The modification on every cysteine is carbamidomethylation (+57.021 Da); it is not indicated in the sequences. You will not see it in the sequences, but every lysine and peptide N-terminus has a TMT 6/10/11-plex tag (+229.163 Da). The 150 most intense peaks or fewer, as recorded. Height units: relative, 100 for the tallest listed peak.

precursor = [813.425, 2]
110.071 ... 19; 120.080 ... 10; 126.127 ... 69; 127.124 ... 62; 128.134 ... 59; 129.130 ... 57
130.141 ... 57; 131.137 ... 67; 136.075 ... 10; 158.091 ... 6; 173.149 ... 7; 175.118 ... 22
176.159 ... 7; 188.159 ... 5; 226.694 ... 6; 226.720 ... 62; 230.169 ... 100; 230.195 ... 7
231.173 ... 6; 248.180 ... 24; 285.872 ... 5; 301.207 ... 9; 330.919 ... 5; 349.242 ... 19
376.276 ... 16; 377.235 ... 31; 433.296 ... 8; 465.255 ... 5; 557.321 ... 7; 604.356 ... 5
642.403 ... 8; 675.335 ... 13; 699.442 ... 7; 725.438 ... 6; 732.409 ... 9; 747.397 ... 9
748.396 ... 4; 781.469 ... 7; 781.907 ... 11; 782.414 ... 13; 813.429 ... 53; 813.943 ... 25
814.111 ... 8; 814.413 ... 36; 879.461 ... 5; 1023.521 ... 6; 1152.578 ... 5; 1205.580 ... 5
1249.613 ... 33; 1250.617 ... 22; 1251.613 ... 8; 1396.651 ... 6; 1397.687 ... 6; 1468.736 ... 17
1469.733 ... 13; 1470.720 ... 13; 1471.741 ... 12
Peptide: FPSGEFQTNITR - 99%
Modified residues: only the fixed ones
Theoretical neutral mass: 1624.8412 Da
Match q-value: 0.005
Neutral mass: 1624.835 Da
Order taken from the database: S3-E5, T8-T11
Annotated peaks: 230.169 intact tag; 126.127 reporter ion; 131.137 reporter ion; 127.124 reporter ion; 128.134 reporter ion; 129.130 reporter ion; 130.141 reporter ion; 813.429 precursor²⁺; 1249.613 y11; 377.235 b1; 813.943 precursor²⁺ 13C; 1250.617 y11 13C; 175.118 y1; 349.242 a1; 120.080 imm F; 747.397 b5; 732.409 y6; 1251.613 y11 13C2; 231.173 intact tag 13C; 158.091 y1-NH3; 1152.578 y10; 879.461 y7; 604.356 y5; 748.396 b5 13C

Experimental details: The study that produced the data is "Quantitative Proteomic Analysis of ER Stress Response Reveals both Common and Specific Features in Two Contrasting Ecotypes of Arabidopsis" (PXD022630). Biological source: Arabidopsis thaliana. Conditions of this sample: material: whole seedlings. Digestion of the proteins employed trypsin. The mass spectrometer used was Q Exactive, with HCD as the fragmentation method.